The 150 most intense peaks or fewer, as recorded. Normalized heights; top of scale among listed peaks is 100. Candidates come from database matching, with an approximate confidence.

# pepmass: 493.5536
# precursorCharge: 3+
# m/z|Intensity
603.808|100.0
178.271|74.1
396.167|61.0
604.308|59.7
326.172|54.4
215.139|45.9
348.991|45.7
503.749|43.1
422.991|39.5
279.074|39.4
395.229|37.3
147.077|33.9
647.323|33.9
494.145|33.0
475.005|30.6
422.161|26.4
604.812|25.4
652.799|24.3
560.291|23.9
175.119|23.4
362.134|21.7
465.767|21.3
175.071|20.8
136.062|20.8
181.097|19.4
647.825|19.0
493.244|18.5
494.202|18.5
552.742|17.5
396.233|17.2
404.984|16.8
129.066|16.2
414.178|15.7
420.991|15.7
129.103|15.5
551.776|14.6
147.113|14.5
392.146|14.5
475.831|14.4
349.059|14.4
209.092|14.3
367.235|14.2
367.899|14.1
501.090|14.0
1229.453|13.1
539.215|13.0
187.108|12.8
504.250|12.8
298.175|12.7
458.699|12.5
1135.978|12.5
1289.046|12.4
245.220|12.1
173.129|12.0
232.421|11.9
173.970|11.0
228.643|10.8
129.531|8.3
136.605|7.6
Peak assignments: nothing assigned
Possible sequences: unknown

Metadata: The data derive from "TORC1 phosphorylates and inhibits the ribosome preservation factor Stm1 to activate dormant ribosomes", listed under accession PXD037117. The study covers Saccharomyces cerevisiae and Homo sapiens. Conditions of this sample: extract: phosphopeptides (Fe(III)-IMAC enrichment). Note that the instrument was Orbitrap Fusion Lumos.